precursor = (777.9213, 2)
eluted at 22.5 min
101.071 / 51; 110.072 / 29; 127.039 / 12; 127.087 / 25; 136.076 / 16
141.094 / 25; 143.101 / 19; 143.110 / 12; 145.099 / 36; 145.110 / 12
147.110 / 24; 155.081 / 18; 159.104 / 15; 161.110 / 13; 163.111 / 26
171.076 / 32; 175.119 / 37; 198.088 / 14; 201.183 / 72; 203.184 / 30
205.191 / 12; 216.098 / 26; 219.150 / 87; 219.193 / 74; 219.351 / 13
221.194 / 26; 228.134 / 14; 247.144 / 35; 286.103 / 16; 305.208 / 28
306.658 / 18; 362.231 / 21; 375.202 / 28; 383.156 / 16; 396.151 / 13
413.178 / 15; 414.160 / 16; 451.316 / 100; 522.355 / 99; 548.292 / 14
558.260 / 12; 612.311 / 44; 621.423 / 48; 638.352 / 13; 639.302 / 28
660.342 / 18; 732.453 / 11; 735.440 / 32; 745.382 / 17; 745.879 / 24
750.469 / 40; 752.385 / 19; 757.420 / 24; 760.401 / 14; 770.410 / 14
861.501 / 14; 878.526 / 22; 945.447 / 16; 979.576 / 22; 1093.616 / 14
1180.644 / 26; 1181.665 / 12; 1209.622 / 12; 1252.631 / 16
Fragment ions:
451.316	y1+ +K(+304.21)
522.355	y2+ +A
621.423	y3+ +V
750.469	y4+ +E
878.526	y5+ +Q
979.576	y6+ +T
1093.616	y7+ +N
1180.644	y8+ +S
247.144	b2+ +FV
375.202	b3+ +Q
732.453	y4-H2O+
861.501	y5-NH3+
219.150	a2+
101.071	Q immonium
Best match: FVQSNTQEVAK(+304.21) 99%
Calculated monoisotopic mass: 1553.8356 Da
Bonds covered: 9 of 10
Residues whose order the peaks leave open: F1-V2

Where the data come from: The analysed material came from Penaeus vannamei. Proteolytic enzyme: trypsin. MS instrument: Q Exactive HF.